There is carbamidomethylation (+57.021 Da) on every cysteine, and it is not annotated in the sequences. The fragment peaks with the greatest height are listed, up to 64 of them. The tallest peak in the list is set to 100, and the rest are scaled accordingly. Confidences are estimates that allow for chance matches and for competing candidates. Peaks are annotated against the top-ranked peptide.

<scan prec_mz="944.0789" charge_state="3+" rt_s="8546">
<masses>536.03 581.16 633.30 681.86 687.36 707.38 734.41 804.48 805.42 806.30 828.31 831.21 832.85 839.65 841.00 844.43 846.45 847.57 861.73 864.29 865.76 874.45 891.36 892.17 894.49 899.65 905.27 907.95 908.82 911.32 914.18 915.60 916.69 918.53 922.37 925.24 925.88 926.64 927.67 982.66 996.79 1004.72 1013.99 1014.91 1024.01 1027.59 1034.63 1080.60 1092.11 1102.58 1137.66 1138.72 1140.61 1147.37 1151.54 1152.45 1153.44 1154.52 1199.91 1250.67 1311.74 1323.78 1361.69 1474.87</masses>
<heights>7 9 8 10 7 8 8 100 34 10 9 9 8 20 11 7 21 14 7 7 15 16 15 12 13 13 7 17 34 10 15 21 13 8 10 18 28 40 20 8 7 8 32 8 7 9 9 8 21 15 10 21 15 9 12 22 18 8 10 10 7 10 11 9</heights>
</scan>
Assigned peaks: {"y(7)+": 707.38, "y(8)+": 804.48, "y(10)+": 1080.60, "y(11)+": 1137.66, "y(16)++": 839.65, "b(5)+": 633.30, "b(11)+": 1250.67, "b(18)++": 1013.99, "b(22)++": 1199.91, "y(14)++ or a(6)+": 734.41, "y(18)++ or b(7)+": 925.24, "y(8)+ isotope": 805.42}
Match: NMNCIEM(+31.99)GGNPLENSGFEPGAFDGLK (30%) / NM(+31.99)NCIEMGGNPLENSGFEPGAFDGLK (5%)
Precursor neutral mass: 2829.215 Da

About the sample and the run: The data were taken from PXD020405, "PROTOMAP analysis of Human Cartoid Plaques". Sample organism: Homo sapiens. Protein digestion was performed with trypsin. Which fragmentation method? CID. Fragment tolerance: 0.5 m/z.